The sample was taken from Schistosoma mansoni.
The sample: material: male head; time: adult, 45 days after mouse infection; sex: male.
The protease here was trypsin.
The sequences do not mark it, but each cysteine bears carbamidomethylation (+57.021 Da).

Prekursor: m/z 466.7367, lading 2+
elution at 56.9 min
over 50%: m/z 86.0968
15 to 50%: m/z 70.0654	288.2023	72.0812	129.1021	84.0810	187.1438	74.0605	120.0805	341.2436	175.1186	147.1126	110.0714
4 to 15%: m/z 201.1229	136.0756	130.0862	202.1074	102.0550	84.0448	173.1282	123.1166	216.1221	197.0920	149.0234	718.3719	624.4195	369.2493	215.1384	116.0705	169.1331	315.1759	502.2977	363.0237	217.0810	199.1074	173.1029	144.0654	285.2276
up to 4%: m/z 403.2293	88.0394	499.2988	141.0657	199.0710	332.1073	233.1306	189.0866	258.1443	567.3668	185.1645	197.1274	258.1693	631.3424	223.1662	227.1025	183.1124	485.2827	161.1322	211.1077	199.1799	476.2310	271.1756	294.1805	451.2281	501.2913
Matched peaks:
Imm-L/I	86.0968
y2	288.2023
Imm-V	72.0812
Imm-T	74.0605
y1	175.1186
Imm-E	102.0550
Imm-E-18	84.0448
b2-18	197.0920
y6	718.3719
a1	116.0705
y4	502.2977
b1	144.0654
y3	403.2293
Imm-D	88.0394
y5	631.3424
y2-17	271.1756
Sequences that fit:
#1 [Acetyl]-TASEVDIR	confident, 99%
Molecular formula: C38H65N11O16; Theoretical neutral mass: 931.4611 Da; Mass error: -2.4 ppm; Share of listed intensity explained: 39%; Bond coverage: 7 of 7; Source protein: Calcyphosine/tpp, putative (C4Q2F2); Protein's organism: Schistosoma mansoni; Observed mass: 931.459 Da; Stretches of unproven order: none